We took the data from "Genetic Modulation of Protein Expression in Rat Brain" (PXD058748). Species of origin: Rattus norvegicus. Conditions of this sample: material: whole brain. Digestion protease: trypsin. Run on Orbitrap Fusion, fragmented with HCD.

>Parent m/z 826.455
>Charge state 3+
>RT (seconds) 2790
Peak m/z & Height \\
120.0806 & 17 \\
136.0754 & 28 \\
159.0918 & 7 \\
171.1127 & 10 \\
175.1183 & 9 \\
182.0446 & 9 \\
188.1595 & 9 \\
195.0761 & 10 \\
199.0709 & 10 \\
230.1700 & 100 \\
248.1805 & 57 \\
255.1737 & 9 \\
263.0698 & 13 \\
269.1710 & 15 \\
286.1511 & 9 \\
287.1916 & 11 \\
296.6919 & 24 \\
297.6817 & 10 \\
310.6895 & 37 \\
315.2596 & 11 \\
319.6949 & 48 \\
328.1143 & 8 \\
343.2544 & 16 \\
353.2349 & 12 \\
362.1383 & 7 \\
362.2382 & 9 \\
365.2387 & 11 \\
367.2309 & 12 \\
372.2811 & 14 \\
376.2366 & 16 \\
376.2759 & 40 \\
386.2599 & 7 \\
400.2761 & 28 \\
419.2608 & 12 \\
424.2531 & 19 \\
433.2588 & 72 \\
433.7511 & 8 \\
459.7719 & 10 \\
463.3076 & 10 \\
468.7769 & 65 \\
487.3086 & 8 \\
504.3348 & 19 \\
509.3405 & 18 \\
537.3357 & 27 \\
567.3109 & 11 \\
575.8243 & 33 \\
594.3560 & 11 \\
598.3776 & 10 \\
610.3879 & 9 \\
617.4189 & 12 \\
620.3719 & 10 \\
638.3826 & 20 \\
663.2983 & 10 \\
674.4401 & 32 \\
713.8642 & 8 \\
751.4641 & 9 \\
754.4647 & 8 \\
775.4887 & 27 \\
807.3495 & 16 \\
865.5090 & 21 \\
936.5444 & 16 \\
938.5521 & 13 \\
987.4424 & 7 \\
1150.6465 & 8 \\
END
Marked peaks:
- y1, 376.2759
- y2, 504.3348
- y3, 617.4189
- y4, 674.4401
- y5, 775.4887
- y6, 938.5521
- b1, 287.1916
- b2, 400.2761
- b3, 537.3357
- b3²⁺, 269.1710
- b4, 638.3826
- b4²⁺, 319.6949
- b5, 751.4641
- b5²⁺, 376.2366
- b6, 865.5090
- b6²⁺, 433.2588
- b7, 936.5444
- b7²⁺, 468.7769
- b9, 1150.6465
- b9²⁺, 575.8243
- b11²⁺, 713.8642
- y2-NH3, 487.3086
- b4-H2O, 620.3719
- b4-H2O²⁺, 310.6895
- b5-H2O²⁺, 367.2309
- b6-H2O²⁺, 424.2531
- b7-H2O²⁺, 459.7719
- b9-NH3²⁺, 567.3109
- a2, 372.2811
- a3, 509.3405
- a4, 610.3879
- internal-AV, 171.1127
- internal-DM[Oxidation], 263.0698
- internal-VDM[Oxidation], 362.1383
- immonium Y, 136.0754
- tag ion, 230.1700
Leading candidate: [TMT6plex]-GLHTLNAVDM[Oxidation]ELYTGLQK[TMT6plex]
Probability: 99%
PTMs: a TMT 6/10/11-plex tag on the N-terminus, oxidation on M10 and a TMT 6/10/11-plex tag on K18
Molecular formula: C104[13C]8H183N25[15N]2O33S
Matched intensity: 71%
Bond coverage: 15 of 17
Protein match: NT-3 growth factor receptor (Ntrk3, Q03351)
Order not shown by the fragments: V8-D9, M10-E11